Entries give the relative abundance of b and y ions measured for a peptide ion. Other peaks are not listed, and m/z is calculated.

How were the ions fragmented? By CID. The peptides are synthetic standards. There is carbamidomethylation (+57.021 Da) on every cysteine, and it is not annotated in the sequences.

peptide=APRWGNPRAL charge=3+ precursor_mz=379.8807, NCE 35
-----
• '132.102' '2' y1
• '163.103' '1' b3++
• '169.097' '1' b2
• '180.124' '1' y3++
• '203.139' '1' y2
• '228.650' '31' y4++
• '256.142' '1' b4++
• '284.653' '3' b5++
• '285.672' '3' y5++
• '314.182' '7' y6++
• '325.198' '10' b3
• '341.675' '40' b6++
• '359.240' '4' y3
• '407.222' '1' y7++
• '456.293' '100' y4
• '468.252' '2' b8++
• '485.272' '19' y8++
• '503.770' '10' b9++
• '511.278' '1' b4
• '533.799' '48' y9++
• '568.299' '7' b5
• '570.336' '3' y5
• '627.357' '3' y6
• '682.342' '7' b6
• '779.395' '1' b7
• '813.437' '1' y7
-----

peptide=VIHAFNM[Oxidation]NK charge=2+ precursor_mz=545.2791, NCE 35
-----
• '211.132' '1' b4++
• '213.160' '2' b2
• '261.156' '1' y2
• '261.621' '1' y4++
• '350.219' '15' b3
• '370.673' '1' y6++
• '408.191' '2' y3
• '415.205' '1' b7++
• '421.256' '7' b4
• '439.203' '100' y7++
• '495.745' '7' y8++
• '522.234' '7' y4
• '568.324' '2' b5
• '669.302' '13' y5
• '682.367' '1' b6
• '740.340' '23' y6
• '829.403' '3' b7
• '877.398' '12' y7
• '943.445' '2' b8
• '990.483' '1' y8
-----

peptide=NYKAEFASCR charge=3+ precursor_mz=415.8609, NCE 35
-----
• '136.074' '3' immonium Y
• '168.078' '1' y2++
• '175.119' '3' y1
• '211.594' '19' y3++
• '239.126' '1' b4++
• '247.113' '30' y4++
• '278.114' '16' b2
• '303.648' '7' b5++
• '320.647' '39' y5++
• '335.150' '12' y2
• '377.182' '42' b6++
• '385.169' '2' y6++
• '406.208' '17' b3
• '420.687' '2' y7++
• '422.182' '100' y3
• '456.217' '5' b8++
• '477.246' '3' b4
• '484.735' '72' y8++
• '493.219' '45' y4
• '536.232' '2' b9++
• '566.266' '25' y9++
• '606.288' '26' b5
• '640.287' '9' y5
• '753.357' '19' b6
• '769.330' '1' y6
• '824.394' '6' b7
• '840.367' '1' y7
-----

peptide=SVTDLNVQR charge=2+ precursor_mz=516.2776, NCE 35
-----
• '175.119' '12' y1
• '187.108' '23' b2
• '288.155' '9' b3
• '303.178' '22' y2
• '315.190' '1' y5++
• '402.246' '17' y3
• '403.182' '9' b4
• '423.227' '79' y7++
• '472.762' '4' y8++
• '516.266' '1' b5
• '516.289' '1' y4
• '629.373' '17' y5
• '630.309' '9' b6
• '729.378' '9' b7
• '744.400' '21' y6
• '845.448' '100' y7
• '857.436' '8' b8
-----